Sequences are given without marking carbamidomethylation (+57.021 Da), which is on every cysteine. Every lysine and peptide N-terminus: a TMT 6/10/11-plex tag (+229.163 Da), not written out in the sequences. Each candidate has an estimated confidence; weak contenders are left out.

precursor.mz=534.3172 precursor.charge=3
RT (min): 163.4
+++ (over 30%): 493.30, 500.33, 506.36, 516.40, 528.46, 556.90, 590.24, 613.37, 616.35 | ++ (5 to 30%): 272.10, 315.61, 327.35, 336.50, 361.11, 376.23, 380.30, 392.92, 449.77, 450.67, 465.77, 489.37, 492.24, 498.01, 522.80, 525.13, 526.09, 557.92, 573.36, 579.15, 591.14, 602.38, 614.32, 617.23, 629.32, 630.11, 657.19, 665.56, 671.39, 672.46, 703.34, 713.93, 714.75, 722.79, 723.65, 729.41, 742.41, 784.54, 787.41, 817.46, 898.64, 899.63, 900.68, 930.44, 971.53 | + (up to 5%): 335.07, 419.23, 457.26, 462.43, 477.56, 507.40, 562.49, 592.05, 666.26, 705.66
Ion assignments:
| m/z | ion |
|---|---|
| 272.10 | y2 |
| 419.23 | y3 |
| 590.24 | y5 |
| 703.34 | y6 |
| 817.46 | y7 |
| 930.44 | y8 |
| 465.77 | y8++ |
| 522.80 | y9++ |
| 671.39 | b4 |
| 784.54 | b5 |
| 392.92 | b5++ |
| 898.64 | b6 |
| 449.77 | b6++ |
| 506.36 | b7++ |
| 665.56 | b10++ |
| 713.93 | b11++ |
| 573.36 | y5-NH3 |
| 556.90 | y10-H2O++ |
| 528.46 | prec-H2O+++ |
| 591.14 | y5 iso1 |
| 672.46 | b4 iso1 |
| 899.63 | b6 iso1 |
Possible sequences:
- LQSILNIGNFPR (very high)
Modifications: only the fixed ones
Theoretical neutral mass: 1599.9300 Da
Error: -0.1 ppm
Matched intensity: 43%
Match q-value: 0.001
Protein: Granule associated Rac and RHOG effector protein 1 (GARRE1, O15063)
Residues: 588-599
Taxon: Homo sapiens
Observed mass: 1599.930 Da
Order not fixed by the main ion series: L1-S3, G8-N9

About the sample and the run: Source species: Homo sapiens. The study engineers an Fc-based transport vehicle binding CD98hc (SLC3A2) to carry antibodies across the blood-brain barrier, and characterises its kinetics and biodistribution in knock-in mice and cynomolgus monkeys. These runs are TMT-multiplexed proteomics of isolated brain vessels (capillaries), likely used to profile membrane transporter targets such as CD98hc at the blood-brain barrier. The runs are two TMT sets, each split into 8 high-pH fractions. Digestion of the proteins employed trypsin. Fragmentation by CID; spectra measured on Orbitrap Fusion. Fragment tolerance: 0.5 m/z.